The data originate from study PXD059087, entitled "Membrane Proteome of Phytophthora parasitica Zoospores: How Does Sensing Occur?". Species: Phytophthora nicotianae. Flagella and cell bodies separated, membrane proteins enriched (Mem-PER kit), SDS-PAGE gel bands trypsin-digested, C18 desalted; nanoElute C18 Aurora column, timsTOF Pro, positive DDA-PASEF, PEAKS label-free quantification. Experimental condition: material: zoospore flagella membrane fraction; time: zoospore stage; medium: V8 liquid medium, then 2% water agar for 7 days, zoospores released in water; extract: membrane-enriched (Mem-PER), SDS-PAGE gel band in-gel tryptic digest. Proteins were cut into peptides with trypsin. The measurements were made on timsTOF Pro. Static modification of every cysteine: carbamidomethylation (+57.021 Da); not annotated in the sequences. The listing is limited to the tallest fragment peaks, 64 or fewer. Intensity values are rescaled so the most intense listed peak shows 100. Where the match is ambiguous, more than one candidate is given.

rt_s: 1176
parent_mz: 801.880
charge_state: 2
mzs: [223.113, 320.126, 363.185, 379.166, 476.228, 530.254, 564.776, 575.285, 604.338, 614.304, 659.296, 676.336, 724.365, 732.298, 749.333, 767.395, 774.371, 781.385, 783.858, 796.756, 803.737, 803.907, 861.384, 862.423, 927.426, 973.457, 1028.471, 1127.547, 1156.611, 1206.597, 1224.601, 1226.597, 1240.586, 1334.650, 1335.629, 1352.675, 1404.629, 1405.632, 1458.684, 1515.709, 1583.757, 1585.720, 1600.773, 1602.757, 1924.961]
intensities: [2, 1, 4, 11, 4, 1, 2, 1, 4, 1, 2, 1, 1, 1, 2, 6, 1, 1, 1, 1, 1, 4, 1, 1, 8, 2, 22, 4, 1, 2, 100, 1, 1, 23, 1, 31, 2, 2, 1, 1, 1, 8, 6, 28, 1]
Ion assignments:
363.185,y3 +SEK
604.338,y5 +QI
767.395,y6 +Y
927.426,y7 +C
1028.471,y8 +T
1127.547,y9 +V
1224.601,y10 +P
1352.675,y11 +Q
1515.709,y12 +Y
379.166,b3 +SYQ
575.285,b5 +PV
676.336,b6 +T
1240.586,b10
1206.597,y10-H2O
1334.650,y11-H2O
1335.629,y11-NH3
659.296,b6-NH3
223.113,a2
1602.757,precursor
749.333,int(PVTCYQ)
Possible identities: {"SYQPVTCYQISEK": "firm"}
Mods: only the fixed ones | Elemental formula: C70H107N17O24S | Calculated mass: 1601.7396 Da | Explained intensity: 84% | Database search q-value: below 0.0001 | Measured neutral mass: 1601.745 Da